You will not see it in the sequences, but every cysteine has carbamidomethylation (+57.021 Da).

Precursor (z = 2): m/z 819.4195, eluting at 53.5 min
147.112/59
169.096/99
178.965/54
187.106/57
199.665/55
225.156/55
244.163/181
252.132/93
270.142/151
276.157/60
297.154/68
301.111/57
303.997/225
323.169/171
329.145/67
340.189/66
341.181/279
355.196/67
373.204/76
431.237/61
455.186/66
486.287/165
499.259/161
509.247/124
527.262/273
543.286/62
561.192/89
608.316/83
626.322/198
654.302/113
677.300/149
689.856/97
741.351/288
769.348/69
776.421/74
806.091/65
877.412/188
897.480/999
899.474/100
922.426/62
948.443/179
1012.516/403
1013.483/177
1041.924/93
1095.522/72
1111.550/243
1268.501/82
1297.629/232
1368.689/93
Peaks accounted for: 147.112 -> y1 | 244.163 -> y2 | 897.480 -> y10 | 1012.516 -> y11 | 1111.550 -> y12 | 1297.629 -> y13 | 1368.689 -> y14 | 169.096 -> b2 | 270.142 -> b3 | 341.181 -> b4 | 527.262 -> b5 | 626.322 -> b6 | 741.351 -> b7 | 355.196 -> y3-NH3 | 252.132 -> b3-H2O | 323.169 -> b4-H2O | 509.247 -> b5-H2O | 608.316 -> b6-H2O | 877.412 -> b9-H2O | 187.106 -> int SV
Peptide: PATAWVDPGGGASVQPK
Match probability: 99%
PTMs: none; Molecular formula: C73H112N20O23; Calculated monoisotopic mass: 1636.8209 Da; Bonds covered: 8 of 16; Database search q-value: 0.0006; Organism: Bos taurus; Measured neutral mass: 1636.824 Da

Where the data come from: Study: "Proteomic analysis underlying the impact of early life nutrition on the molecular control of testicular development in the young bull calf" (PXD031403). Sample organism: Bos taurus. Recorded for this sample: material: testes parenchyma. The enzyme used for digestion was trypsin. Fragmentation was carried out by HCD, with Q Exactive as the instrument.